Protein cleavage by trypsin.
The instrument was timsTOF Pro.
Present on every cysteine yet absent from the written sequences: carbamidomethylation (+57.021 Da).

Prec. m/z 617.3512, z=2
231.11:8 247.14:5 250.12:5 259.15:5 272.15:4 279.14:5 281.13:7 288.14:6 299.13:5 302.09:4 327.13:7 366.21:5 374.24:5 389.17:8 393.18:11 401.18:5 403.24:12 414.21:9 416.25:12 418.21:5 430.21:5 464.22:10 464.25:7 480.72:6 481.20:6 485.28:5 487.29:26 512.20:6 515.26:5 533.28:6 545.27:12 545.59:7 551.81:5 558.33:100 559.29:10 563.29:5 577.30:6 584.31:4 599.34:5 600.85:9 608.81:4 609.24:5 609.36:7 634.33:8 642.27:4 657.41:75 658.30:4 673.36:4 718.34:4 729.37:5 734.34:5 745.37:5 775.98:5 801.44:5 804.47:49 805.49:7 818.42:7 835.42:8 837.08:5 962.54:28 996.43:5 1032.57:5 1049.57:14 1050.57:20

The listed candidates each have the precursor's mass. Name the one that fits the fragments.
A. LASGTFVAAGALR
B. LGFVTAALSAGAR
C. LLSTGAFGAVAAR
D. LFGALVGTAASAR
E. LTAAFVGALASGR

A, peptide LASGTFVAAGALR.

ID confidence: 99%
Fragment annotation:
- y5, 487.29
- y6, 558.33
- y7, 657.41
- y8, 804.47
- y10, 962.54
- y11, 1049.57
- b6, 577.30
- y12-18^2, 551.81
- b6-18, 559.29
- int(FV), 247.14
- int(SGTF), 393.18